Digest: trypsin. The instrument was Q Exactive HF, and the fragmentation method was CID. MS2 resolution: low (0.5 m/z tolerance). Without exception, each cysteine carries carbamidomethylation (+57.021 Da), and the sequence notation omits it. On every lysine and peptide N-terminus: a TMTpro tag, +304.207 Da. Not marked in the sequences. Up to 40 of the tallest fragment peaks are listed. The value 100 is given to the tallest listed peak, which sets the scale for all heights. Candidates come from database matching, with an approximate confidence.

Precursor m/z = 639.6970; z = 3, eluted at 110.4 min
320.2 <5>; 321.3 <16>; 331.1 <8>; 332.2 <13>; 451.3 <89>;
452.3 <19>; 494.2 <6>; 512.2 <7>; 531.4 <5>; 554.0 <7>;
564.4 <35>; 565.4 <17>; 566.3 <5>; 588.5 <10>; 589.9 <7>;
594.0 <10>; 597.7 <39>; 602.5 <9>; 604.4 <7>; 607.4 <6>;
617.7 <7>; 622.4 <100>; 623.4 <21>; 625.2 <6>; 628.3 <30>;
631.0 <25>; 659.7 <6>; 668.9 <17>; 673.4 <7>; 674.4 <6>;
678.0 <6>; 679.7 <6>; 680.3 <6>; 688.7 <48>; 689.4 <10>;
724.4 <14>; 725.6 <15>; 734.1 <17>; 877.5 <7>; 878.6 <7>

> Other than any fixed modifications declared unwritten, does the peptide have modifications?
Modifications to report: none.

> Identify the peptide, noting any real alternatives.
LLAAGFDNSCIK
Confidence: 99%

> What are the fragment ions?
451.3 -> y1, 452.3 -> y1 M+1, 531.4 -> b2, 554.0 -> b8++, 564.4 -> y2, 565.4 -> y2 M+1, 588.5 -> b9-H2O++, 597.7 -> b9++, 602.5 -> b3, 673.4 -> b4, 724.4 -> y3, 734.1 -> b11++, 877.5 -> b6